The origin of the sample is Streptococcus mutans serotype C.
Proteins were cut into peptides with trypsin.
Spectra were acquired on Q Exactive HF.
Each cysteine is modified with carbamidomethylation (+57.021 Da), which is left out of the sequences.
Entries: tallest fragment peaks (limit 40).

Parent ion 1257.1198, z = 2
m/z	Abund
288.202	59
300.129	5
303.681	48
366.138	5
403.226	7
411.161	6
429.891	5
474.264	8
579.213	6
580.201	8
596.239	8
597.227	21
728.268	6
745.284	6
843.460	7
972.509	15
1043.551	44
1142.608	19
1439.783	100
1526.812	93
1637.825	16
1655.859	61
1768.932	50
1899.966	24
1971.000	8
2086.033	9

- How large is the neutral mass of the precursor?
  M = (m/z − 1.00728) × 2 = 2512.225 Da.

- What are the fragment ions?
  y(2) 288.20; y(3) 403.23; y(4) 474.26; y(7) 843.46; y(8) 972.51; y(9) 1043.55; y(10) 1142.61; y(13) 1439.78; y(14) 1526.81; y(15) 1655.86; y(16) 1768.93; y(17) 1899.97; y(18) 1971.00; y(19) 2086.03; b(3) 300.13; b(8) 745.28; y(15)-H2O 1637.83; b(5)-NH3 411.16; b(7)-H2O 596.24; b(7)-NH3 597.23; b(8)-NH3 728.27

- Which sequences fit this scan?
  NGQGADAMLESPSLVAEQQLADLR (confident, 99%)

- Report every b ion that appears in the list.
  b3 and b8.

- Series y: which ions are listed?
  y2, y3, y4, y7, y8, y9, y10, y13, y14, y15, y16, y17, y18 and y19.